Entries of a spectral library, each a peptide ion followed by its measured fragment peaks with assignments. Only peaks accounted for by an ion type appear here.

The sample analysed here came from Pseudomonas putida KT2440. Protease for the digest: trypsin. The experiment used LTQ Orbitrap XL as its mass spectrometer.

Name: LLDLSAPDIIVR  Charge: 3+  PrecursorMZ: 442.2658
173.1279 10 int LS-CO
175.1187 51 y1+
199.1806 55 a2+
201.1227 44 int LS
213.0863 67 int PD
227.1740 33 b2+
229.1171 18 int LD
274.1869 45 y2+
342.2003 24 b3+
356.7203 100 y6++
387.2703 88 y3+
500.3531 82 y4+
615.3809 97 y5+
712.4305 67 y6+
870.4882 11 y8+
Conf.: near certain

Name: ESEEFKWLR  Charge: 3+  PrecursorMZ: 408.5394
86.0967 74 imm(L/I)
102.0551 61 a1+
120.0807 43 imm(F)
175.1184 37 y1+
199.0704 24 b2-H2O+
217.0826 4 b2+
276.1695 7 int FK
288.2019 39 y2+
301.6908 15 y4++
375.2271 15 y5++
430.7418 46 y6-H2O++
474.2810 100 y3+
495.2626 46 y7-H2O++
547.7845 4 y8++
602.3788 16 y4+
Conf.: near certain

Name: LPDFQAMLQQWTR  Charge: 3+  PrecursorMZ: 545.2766
120.0803 7 imm(F)
159.0908 13 imm(W)
175.1187 33 y1+
213.0859 6 int PD
242.1488 4 int LQ
276.1654 28 y2+
350.6778 12 y5-H2O++
360.1521 3 int PDF
462.2461 58 y3+
488.2129 18 int PDFQ
559.2509 22 int PDFQA
573.2767 14 y4-NH3+
590.3025 100 y4+
601.2963 14 b5+
672.3352 69 b6+
701.3350 43 y5-NH3+
718.3625 75 y5+
803.3730 41 b7+
831.4448 36 y6+
Conf.: near certain